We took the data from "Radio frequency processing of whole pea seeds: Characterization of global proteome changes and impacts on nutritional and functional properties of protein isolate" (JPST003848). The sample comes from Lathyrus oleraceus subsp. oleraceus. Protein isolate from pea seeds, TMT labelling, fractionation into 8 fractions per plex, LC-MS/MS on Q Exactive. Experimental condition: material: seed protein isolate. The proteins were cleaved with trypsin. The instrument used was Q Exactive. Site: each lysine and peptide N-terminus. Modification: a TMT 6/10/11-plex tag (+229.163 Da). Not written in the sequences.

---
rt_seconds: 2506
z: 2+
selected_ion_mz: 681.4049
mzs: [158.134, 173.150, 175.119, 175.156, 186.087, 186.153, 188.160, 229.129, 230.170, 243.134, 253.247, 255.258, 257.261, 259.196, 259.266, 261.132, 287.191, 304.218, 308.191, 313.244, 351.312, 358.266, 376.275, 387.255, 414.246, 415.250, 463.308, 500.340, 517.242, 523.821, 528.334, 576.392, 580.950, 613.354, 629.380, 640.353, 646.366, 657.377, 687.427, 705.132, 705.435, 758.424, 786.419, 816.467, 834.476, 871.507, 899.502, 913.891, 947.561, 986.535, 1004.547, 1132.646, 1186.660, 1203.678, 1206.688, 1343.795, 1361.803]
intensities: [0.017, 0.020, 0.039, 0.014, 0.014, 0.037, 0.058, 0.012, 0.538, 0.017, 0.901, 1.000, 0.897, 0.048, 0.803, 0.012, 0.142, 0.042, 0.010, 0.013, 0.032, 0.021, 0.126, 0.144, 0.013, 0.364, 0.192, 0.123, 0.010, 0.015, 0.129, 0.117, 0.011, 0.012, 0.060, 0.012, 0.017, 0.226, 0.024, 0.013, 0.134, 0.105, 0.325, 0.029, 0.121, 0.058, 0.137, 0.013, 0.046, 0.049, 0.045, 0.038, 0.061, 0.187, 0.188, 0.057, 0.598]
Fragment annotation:
* 376.275 = y(1)+ +K
* 463.308 = y(2)+ +S
* 576.392 = y(3)+ +L
* 705.435 = y(4)+ +E
* 834.476 = y(5)+ +E
* 947.561 = y(6)+ +I
* 287.191 = b(1)+ +G
* 415.250 = b(2)+ +Q
* 528.334 = b(3)+ +I
* 657.377 = b(4)+ +E
* 786.419 = b(5)+ +E
* 899.502 = b(6)+ +L
* 986.535 = b(7)+ +S
* 358.266 = y(1)-H2O+
* 687.427 = y(4)-H2O+
* 816.467 = y(5)-H2O+
* 640.353 = b(4)-NH3+
* 259.196 = a(1)+
* 387.255 = a(2)+
* 500.340 = a(3)+
* 629.380 = a(4)+
* 758.424 = a(5)+
* 871.507 = a(6)+
* 1361.803 = precursor+
* 230.170 = intact tag
Suggested sequence: GQIEELSK - 99%
Mods: only the fixed ones
Molecular formula: C54[13C]8H106N12[15N]2O19
Mass error: -1.1 ppm
Bonds covered: 7 of 7
Precursor neutral mass: 1360.795 Da
Stretches of unproven order: none